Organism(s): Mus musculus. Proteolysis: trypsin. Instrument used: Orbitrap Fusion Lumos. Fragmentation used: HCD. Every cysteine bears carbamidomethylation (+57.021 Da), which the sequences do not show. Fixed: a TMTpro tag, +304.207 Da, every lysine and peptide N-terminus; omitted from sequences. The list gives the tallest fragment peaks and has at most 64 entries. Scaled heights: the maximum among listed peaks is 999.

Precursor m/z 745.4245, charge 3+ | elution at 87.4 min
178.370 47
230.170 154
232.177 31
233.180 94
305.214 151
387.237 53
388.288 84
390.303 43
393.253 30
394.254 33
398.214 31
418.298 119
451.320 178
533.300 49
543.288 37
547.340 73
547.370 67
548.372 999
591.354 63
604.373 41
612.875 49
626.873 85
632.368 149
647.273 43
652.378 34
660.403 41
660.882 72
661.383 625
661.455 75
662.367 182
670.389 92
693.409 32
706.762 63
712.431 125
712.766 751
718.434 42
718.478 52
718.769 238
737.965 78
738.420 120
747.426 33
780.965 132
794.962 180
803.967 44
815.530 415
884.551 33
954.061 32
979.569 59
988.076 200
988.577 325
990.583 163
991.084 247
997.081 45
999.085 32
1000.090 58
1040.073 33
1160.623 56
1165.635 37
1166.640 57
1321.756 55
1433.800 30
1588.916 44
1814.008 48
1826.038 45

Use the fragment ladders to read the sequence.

Converting the precursor at m/z 745.4245 (3+) to neutral mass gives 2233.252 Da.

y ladder, read from the C-terminal end, beginning with water plus a proton (19.018):
y1 451.320: +432.302 = K(+304.21)
y2 548.372: +97.052 = P
y3 661.455: +113.083 = L/I
y4 718.478: +57.023 = G
y5 815.530: +97.052 = P
How far from the last y ion to MH+? 1418.73 = a gap, left open

Series: b; read from: N-terminus; start: a proton (1.007):
b1 418.298: +417.291 = L/I with the terminal +304.21
b2 547.340: +129.042 = E
b3 662.367: +115.027 = D

Joining the ladders at b 662.367 and y 815.530: 757.37 = a gap, left open

These singly charged ions give only part of the sequence: LED[757.37]PGLPK. I and L are not distinguished.

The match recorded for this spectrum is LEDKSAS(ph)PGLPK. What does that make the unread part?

- K(tmtpro)SAS(ph): calculated 757.370, observed 757.37
Whole peptide: calculated 2233.254 Da, measured 2233.252.

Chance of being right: 0.99
Marked peaks:
| m/z | ion |
|---|---|
| 451.32 | y1 |
| 548.37 | y2 |
| 661.46 | y3 |
| 718.48 | y4 |
| 815.53 | y5 |
| 418.30 | b1 |
| 547.34 | b2 |
| 662.37 | b3 |
| 591.35 | b5^2 |
| 626.87 | b6^2 |
| 884.55 | y6-H3PO4 |
| 737.97 | y9-H3PO4^2 |
| 1321.76 | b7-H3PO4 |
| 661.38 | b7-H3PO4^2 |
| 738.42 | b9-H3PO4^2 |
| 1588.92 | b10-H3PO4 |
| 794.96 | b10-H3PO4^2 |
| 390.30 | a1 |
| 712.77 | precursor-H3PO4^3 |
| 305.21 | cleaved tag |